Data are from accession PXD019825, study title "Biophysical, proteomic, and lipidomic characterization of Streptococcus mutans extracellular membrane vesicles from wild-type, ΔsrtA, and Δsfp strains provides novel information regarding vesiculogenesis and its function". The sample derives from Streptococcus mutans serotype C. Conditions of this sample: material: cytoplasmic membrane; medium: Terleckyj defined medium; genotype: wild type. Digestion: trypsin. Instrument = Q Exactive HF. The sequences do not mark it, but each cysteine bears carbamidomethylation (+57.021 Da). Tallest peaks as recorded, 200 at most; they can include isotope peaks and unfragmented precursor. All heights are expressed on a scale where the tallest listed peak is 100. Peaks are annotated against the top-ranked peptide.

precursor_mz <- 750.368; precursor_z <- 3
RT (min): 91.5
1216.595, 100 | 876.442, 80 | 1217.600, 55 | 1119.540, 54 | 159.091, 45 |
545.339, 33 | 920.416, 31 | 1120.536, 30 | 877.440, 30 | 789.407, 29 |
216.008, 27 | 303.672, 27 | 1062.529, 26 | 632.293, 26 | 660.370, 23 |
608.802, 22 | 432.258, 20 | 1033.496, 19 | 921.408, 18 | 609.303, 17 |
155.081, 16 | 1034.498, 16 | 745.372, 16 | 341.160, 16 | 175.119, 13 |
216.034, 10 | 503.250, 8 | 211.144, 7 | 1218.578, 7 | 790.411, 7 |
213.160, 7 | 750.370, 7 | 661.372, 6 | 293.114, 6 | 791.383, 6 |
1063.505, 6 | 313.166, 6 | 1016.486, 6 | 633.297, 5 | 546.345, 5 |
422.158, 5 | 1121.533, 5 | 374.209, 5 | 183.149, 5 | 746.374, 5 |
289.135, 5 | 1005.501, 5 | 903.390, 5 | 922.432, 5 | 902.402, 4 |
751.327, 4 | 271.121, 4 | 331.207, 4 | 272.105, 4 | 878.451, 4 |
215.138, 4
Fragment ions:
- 175.12: y(1) +R
- 331.21: y(3) +GV
- 432.26: y(4) +T
- 545.34: y(5) +I
- 660.37: y(6) +D
- 789.41: y(7) +E
- 876.44: y(8) +S
- 1062.53: y(9) +W
- 1119.54: y(10) +G
- 1216.60: y(11) +P
- 608.80: y(11)++
- 289.14: b(2) +CK
- 791.38: b(6)
- 920.42: b(7) +E
- 1033.50: b(8) +L
- 271.12: b(2)-H2O
- 272.11: b(2)-NH3
- 902.40: b(7)-H2O
- 903.39: b(7)-NH3
- 1016.49: b(8)-NH3
- 1005.50: a(8)
- 750.37: p+++
- 155.08: internal PG
- 183.15: internal PI-CO
- 211.14: internal PI
- 215.14: internal IT
- 293.11: internal YE
- 341.16: internal PGW
- 374.21: internal PIY
- 422.16: internal YEE
- 503.25: internal PIYE
- 632.29: internal PIYEE
- 745.37: internal PIYEEL
- 159.09: immonium W
- 546.35: y(5) M+1
- 609.30: y(11)++ M+1
- 633.30: internal PIYEE M+1
- 661.37: y(6) M+1
- 746.37: internal PIYEEL M+1
- 790.41: y(7) M+1
- 877.44: y(8) M+1
- 1034.50: b(8) M+1
- 1120.54: y(10) M+1
- 1121.53: y(10) M+2
- 1217.60: y(11) M+1
Likeliest peptide: CKPIYEELPGWSEDITGVR
Certainty: 0.99
Molecular formula: C100H153N25O32S
Calculated mass: 2248.0834 Da
Matched intensity: 88%
Cleavages seen: 13 of 18
From protein: Adenylosuccinate synthetase (purA, Q8DW14)
Species: Streptococcus mutans
Measured neutral mass: 2248.082 Da